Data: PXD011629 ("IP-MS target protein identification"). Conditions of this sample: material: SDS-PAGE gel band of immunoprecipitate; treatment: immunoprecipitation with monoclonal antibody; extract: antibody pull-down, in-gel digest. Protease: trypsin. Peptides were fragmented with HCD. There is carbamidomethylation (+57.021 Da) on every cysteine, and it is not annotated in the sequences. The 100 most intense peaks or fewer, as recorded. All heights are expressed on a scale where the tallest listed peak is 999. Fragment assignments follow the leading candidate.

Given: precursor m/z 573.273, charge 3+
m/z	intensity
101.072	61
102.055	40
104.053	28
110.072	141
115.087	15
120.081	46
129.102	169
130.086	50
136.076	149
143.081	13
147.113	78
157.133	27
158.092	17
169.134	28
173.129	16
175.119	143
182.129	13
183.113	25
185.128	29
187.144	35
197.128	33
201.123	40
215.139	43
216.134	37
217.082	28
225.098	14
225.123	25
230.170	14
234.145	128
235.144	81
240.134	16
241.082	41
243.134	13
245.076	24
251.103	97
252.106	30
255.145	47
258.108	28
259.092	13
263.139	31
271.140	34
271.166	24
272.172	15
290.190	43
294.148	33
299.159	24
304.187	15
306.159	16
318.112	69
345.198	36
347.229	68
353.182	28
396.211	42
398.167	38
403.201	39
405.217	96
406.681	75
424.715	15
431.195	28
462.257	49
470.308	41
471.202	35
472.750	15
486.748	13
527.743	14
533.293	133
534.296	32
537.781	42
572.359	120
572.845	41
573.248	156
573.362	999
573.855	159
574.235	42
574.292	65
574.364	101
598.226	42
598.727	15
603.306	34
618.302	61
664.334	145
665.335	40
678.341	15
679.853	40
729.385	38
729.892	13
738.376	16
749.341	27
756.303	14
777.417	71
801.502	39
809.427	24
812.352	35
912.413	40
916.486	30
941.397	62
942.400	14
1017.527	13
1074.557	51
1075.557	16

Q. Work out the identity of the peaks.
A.
ion	m/z
imm Q	101.07
imm E	102.06
imm M	104.05
imm H	110.07
y1-H2O+	129.10
y1-NH3+	130.09
y1+	147.11
b2+	216.13
y2+	234.15
internal-MAD	318.11
y3+	347.23
b7-NH3++	398.17
b7++	406.68
internal-LMAD	431.20
y4+	462.26
b8++	471.20
b9++	527.74
y5+	533.29
y5+ isotope	534.30
y6+	664.33
y6+ isotope	665.34
y7+	777.42
b7+	812.35
b8+	941.40
b8+ isotope	942.40

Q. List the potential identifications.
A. SKHSEQDELMADISK
Confidence: 99%

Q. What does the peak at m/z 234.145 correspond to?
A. The signal at m/z 234.145 is annotated y2+: the last 2 residues (SK), charge 1+.

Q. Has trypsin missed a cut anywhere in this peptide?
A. The chain stayed uncut after K2, which makes 1.

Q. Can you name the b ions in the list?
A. b2, b7, b8 and b9.